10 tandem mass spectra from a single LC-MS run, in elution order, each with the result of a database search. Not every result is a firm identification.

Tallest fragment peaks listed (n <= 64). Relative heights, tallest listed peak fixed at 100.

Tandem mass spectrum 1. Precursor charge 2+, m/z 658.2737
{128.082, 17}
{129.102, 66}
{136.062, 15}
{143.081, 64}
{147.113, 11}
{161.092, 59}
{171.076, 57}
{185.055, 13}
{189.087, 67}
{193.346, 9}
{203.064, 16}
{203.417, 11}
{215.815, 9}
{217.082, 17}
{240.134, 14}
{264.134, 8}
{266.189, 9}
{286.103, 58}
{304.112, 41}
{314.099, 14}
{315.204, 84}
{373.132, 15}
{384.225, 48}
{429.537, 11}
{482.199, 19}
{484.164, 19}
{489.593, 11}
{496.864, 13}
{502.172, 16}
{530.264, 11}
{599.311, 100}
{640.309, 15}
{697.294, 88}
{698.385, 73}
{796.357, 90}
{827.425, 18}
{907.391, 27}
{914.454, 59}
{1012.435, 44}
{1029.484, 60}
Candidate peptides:
1. STDSEVSQS[+79.9663]PAK - very strong, 99%
Explained peaks: y1-H2O at 129.102, y1 at 147.113, a2 at 161.092, b2-H2O at 171.076, internal DS-H2O at 185.055, b2 at 189.087, internal DS at 203.064, internal TD at 217.082, b3-H2O at 286.103, b3 at 304.112, y3 at 315.204, b4-H2O at 373.132, y4-H3PO4 at 384.225, y4 at 482.199, b5-H2O at 502.172, y6-H3PO4 at 599.311, y6 at 697.294, y7-H3PO4 at 698.385, y7 at 796.357, y8-H3PO4 at 827.425, y8-H2O at 907.391, y9-H3PO4 at 914.454, y9 at 1012.435, y10-H3PO4 at 1029.484

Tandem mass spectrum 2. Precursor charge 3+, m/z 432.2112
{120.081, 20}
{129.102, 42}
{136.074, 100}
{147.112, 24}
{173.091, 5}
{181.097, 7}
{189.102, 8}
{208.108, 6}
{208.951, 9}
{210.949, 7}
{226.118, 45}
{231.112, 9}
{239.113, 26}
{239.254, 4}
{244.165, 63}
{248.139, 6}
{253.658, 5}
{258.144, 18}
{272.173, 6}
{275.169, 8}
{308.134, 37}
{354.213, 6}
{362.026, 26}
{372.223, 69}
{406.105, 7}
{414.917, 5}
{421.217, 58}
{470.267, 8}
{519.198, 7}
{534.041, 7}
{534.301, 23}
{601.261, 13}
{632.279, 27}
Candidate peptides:
1. THS[+79.9663]LLYQPQK - strong, 95%
Explained peaks: y1-H2O at 129.102, immonium Y at 136.074, y1 at 147.112, internal QP at 226.118, b2 at 239.113, y2-NH3 at 258.144, y2 at 275.169, b3-H3PO4 at 308.134, y3-H2O at 354.213, y3 at 372.223, b3 at 406.105, b4-H3PO4 at 421.217, b4 at 519.198, b5-H3PO4 at 534.301, b5 at 632.279

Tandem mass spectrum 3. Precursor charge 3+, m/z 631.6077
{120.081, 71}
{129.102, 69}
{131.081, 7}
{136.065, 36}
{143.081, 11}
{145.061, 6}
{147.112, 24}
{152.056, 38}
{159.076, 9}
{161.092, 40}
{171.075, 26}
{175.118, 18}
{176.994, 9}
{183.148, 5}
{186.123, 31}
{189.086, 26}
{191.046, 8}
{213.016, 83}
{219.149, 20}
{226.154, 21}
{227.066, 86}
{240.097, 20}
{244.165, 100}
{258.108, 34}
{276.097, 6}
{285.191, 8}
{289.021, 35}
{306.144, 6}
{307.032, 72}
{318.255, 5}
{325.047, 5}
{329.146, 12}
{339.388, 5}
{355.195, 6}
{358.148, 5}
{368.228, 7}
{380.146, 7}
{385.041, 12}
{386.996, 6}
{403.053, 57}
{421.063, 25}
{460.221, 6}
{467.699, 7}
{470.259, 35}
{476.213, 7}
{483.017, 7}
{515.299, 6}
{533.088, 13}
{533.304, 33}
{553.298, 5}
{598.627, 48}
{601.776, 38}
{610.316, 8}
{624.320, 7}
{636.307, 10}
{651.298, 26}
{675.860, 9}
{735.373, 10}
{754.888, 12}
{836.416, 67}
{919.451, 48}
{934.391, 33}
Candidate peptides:
1. TSSAFVGKT[+79.9663]PEAS[+79.9663]PEPK - very strong, 98%
Explained peaks: immonium F at 120.081, y1-H2O at 129.102, y1 at 147.112, a2 at 161.092, b2-H2O at 171.075, b2 at 189.086, y2-H2O at 226.154, y2 at 244.165, b3-H2O at 258.108, internal VGK at 285.191, internal SAF at 306.144, b4-H2O at 329.146, y3-H2O at 355.195, y8²⁺ at 467.699, y4 at 470.259, b5-H2O at 476.213, y11-H3PO4²⁺ at 601.776, y6-H3PO4 at 610.316, y8-H3PO4 at 836.416, y8 at 934.391

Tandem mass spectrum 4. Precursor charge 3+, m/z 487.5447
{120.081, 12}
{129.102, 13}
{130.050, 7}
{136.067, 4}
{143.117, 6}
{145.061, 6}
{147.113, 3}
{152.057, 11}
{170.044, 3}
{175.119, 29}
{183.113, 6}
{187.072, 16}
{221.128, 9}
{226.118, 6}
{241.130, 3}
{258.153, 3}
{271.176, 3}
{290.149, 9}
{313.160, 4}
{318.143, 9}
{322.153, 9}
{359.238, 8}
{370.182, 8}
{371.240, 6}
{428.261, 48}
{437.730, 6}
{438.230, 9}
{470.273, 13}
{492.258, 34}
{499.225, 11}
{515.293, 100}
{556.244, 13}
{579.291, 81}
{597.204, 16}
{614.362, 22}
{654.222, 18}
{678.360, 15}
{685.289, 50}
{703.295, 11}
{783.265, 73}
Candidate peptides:
1. SRS[+79.9663]GEGEVSGLM[+15.9949]R - moderate, 65%
2. S[+79.9663]RSGEGEVSGLM[+15.9949]R - very weak, 35%
Positional isomers that this scan does not fully resolve.
Explained peaks, assuming the first: internal SG at 145.061, y1 at 175.119, internal GE at 187.072, y2-CH4SO at 258.153, y5²⁺ at 290.149, b3-H3PO4 at 313.160, y2 at 322.153, b4-H3PO4 at 370.182, y3-CH4SO at 371.240, y4-CH4SO at 428.261, y4 at 492.258, b5-H3PO4 at 499.225, y5-CH4SO at 515.293, b6-H3PO4 at 556.244, y5 at 579.291, b5 at 597.204, y6-CH4SO at 614.362, b6 at 654.222, y6 at 678.360, b7-H3PO4 at 685.289, b7 at 783.265

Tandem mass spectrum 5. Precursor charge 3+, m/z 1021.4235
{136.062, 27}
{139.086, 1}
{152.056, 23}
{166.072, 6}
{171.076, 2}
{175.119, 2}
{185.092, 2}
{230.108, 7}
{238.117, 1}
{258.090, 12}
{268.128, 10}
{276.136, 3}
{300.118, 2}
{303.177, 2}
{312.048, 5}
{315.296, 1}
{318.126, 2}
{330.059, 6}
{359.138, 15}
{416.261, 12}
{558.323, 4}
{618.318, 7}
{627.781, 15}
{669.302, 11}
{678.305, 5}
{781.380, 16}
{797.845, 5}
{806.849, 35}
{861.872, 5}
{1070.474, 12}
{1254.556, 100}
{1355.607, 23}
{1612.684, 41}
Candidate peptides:
1. M[+15.9949]KS[+79.9663]SSSVTTSETQPC[+57.0215]TPSSSDYSDLQR - very weak, 20%
2. M[+15.9949]KSS[+79.9663]SSVTTSETQPC[+57.0215]TPSSSDYSDLQR - very weak, 15%
3. M[+15.9949]KSSSS[+79.9663]VTTSETQPC[+57.0215]TPSSSDYSDLQR - very weak, 15%
4. M[+15.9949]KSSS[+79.9663]SVTTSETQPC[+57.0215]TPSSSDYSDLQR - very weak, 15%
5. none of these - very weak, 35%
Positional isomers that this scan does not fully resolve.
Explained peaks, assuming the first: y1 at 175.119, internal PS at 185.092, internal PC[+57.0215] at 258.090, b2 at 276.136, internal TSE-H2O at 300.118, y2 at 303.177, internal TSE at 318.126, internal PC[+57.0215]T at 359.138, y3 at 416.261, y5 at 618.318, y11²⁺ at 627.781, y12-H2O²⁺ at 669.302, y12²⁺ at 678.305, y6 at 781.380, y14-H2O²⁺ at 797.845, y14²⁺ at 806.849, y15-H2O²⁺ at 861.872, y9 at 1070.474, y11 at 1254.556, y12 at 1355.607, y14 at 1612.684

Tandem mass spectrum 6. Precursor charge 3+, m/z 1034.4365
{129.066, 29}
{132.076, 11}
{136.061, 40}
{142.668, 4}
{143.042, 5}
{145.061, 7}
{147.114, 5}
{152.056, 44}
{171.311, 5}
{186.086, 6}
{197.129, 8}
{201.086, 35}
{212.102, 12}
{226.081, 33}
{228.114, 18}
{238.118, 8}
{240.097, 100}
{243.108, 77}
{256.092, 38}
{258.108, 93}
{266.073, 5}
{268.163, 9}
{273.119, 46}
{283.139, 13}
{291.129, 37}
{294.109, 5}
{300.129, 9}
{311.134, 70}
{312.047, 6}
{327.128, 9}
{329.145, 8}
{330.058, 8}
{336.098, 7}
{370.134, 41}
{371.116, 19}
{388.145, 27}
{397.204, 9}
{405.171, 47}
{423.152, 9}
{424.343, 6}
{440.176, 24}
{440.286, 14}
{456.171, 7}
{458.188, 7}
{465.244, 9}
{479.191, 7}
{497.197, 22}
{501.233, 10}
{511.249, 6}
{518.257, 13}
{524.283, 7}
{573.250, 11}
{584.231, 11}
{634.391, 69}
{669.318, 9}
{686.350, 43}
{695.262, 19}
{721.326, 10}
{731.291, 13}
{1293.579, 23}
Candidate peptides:
1. EQAEGSEPTSGTEGPEHSVNGPAS[+79.9663]PALNQGS - very weak, 35%
2. EQAEGSEPTS[+79.9663]GTEGPEHSVNGPASPALNQGS - very weak, 15%
3. EQAEGSEPTSGTEGPEHS[+79.9663]VNGPASPALNQGS - very weak, 10%
4. EQAEGSEPT[+79.9663]SGTEGPEHSVNGPASPALNQGS - very weak, 10%
5. none of these - very weak, 30%
Positional isomers that this scan does not fully resolve.
Explained peaks, assuming the first: y2-H2O at 145.061, internal QG at 186.086, internal AE at 201.086, b2-H2O at 240.097, internal NQ at 243.108, b2 at 258.108, y3-H2O at 273.119, y3 at 291.129, internal NQG at 300.129, b3-H2O at 311.134, b3 at 329.145, internal PAS[+79.9663] at 336.098, y4-NH3 at 388.145, y4 at 405.171, b4-H2O at 440.176, b4 at 458.188, b5-H2O at 497.197, y5-NH3 at 501.233, y5 at 518.257, internal PALNQ at 524.283, internal PTSGTE at 573.250, b6-H2O at 584.231, y7-NH3 at 669.318, y7 at 686.350

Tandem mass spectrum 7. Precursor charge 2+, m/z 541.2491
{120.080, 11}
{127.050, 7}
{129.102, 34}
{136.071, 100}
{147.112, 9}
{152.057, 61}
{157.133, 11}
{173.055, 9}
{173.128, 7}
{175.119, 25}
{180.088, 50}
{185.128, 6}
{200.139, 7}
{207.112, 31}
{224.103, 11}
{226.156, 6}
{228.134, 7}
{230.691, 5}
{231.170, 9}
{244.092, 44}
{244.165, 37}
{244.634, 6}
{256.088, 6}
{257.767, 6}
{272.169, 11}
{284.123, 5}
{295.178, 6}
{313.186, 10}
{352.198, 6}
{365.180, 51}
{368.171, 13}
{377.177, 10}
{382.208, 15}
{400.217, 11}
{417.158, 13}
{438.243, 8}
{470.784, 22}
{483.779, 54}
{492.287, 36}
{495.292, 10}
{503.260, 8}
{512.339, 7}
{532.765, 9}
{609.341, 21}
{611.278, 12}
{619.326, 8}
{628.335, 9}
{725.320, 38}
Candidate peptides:
1. GDALNLSS[+79.9663]PK - strong, 95%
Explained peaks: y1-H2O at 129.102, y1 at 147.112, b2 at 173.055, y2-H2O at 226.156, b3 at 244.092, y2 at 244.165, y3-H3PO4 at 313.186, y4-H3PO4 at 400.217, y5 at 611.278, y6 at 725.320

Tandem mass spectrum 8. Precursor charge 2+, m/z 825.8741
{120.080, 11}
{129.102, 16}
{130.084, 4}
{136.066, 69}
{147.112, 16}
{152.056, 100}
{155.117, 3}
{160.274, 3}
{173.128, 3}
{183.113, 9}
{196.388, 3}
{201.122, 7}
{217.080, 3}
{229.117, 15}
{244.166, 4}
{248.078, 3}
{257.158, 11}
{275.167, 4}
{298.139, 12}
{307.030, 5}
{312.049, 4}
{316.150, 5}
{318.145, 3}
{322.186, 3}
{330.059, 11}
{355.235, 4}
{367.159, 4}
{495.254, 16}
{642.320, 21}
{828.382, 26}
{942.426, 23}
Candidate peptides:
1. IDSLS[+79.9663]LNGEFGYQK - strong, 90%
2. IDS[+79.9663]LSLNGEFGYQK - very weak, 10%
Positional isomers that this scan does not fully resolve.
Explained peaks, assuming the first: immonium F at 120.080, y1-H2O at 129.102, y1-NH3 at 130.084, y1 at 147.112, a2 at 201.122, b2 at 229.117, y2-H2O at 257.158, y2 at 275.167, b3-H2O at 298.139, b3 at 316.150, y4 at 495.254, y5 at 642.320, y7 at 828.382, y8 at 942.426

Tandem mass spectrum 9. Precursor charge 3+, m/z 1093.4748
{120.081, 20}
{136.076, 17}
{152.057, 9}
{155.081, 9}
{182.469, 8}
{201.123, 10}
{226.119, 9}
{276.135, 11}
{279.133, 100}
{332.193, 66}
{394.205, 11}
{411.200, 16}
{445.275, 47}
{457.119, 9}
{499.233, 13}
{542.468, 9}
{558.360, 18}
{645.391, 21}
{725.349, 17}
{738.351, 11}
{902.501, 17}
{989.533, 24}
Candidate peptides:
1. FAGYVTSIAATELEDDDDDYSS[+79.9663]STSLLGQK - very weak, 30%
2. FAGYVTSIAATELEDDDDDYSSS[+79.9663]TSLLGQK - very weak, 20%
3. none of these - weak, 50%
Positional isomers that this scan does not fully resolve.
Explained peaks, assuming the first: immonium F at 120.081, immonium Y at 136.076, internal VT at 201.123, b3 at 276.135, y3 at 332.193, y4 at 445.275, y5 at 558.360, y6 at 645.391, y9-H3PO4 at 902.501, y10-H3PO4 at 989.533

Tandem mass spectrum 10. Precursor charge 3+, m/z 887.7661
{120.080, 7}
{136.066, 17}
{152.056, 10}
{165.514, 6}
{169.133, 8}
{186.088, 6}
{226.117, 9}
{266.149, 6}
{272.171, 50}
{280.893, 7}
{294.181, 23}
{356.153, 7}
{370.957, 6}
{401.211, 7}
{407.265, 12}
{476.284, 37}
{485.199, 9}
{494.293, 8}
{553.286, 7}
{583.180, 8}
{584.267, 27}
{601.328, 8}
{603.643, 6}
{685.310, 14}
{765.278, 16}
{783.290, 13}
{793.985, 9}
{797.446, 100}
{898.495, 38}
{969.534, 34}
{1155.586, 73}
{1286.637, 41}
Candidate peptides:
1. T[+79.9663]NSAEVTPPVLSVMGEATPVSIEPR - weak, 50%
2. TNS[+79.9663]AEVTPPVLSVMGEATPVSIEPR - weak, 45%
Positional isomers that this scan does not fully resolve.
Explained peaks, assuming the first: y2 at 272.171, internal PPV at 294.181, b4-H3PO4 at 356.153, y3 at 401.211, internal PPVL at 407.265, b5-H3PO4 at 485.199, internal PPVLS at 494.293, b5 at 583.180, b6-H3PO4 at 584.267, y5 at 601.328, b7-H3PO4 at 685.310, b7-H2O at 765.278, b7 at 783.290, y7 at 797.446, y8 at 898.495, y9 at 969.534, y11 at 1155.586, y12 at 1286.637

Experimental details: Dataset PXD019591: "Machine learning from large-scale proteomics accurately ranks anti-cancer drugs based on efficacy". Biological source: Homo sapiens. Recorded for this sample: material: cancer cell line. Proteolytic enzyme: trypsin. Acquisition instrument: Q Exactive Plus.